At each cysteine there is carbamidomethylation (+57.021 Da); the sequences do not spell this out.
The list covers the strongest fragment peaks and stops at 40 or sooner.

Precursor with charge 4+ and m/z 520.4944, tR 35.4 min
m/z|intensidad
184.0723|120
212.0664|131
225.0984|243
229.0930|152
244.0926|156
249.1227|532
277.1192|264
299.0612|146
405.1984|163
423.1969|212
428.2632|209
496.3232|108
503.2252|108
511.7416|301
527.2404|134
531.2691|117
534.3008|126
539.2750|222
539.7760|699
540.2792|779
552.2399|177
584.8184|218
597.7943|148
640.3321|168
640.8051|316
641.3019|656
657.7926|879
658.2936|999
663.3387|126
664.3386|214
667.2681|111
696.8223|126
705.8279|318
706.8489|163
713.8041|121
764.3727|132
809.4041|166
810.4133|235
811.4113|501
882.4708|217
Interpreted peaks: 496.3232 y4 | 882.4708 y8 | 584.8184 y11^2+ +SAK | 706.8489 y13^2+ +DE | 764.3727 y14^2+ +D | 225.0984 b2 +HS | 423.1969 b4 +PT | 552.2399 b5 +E | 667.2681 b6 +D | 640.3321 y12-18^2+
Candidate: HSPTEDDESAKAEADVHIK
Posterior probability: 90%
Not ruled out: none
Modified residues: none
Chemical formula: C86H135N25O35
Precursor mass error: -3.2 ppm
Matched intensity: 16%
Cleavages seen: 7 of 18
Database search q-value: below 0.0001
Measured neutral mass: 2077.948 Da

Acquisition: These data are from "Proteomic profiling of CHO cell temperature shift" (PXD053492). organism=Cricetulus griseus. The sample: strain: CHO-K1 (monoclonal antibody producing); material: cells; medium: SFM-II; treatment: 37 °C (no shift). For digestion, trypsin was used. Acquired on Orbitrap Eclipse with HCD.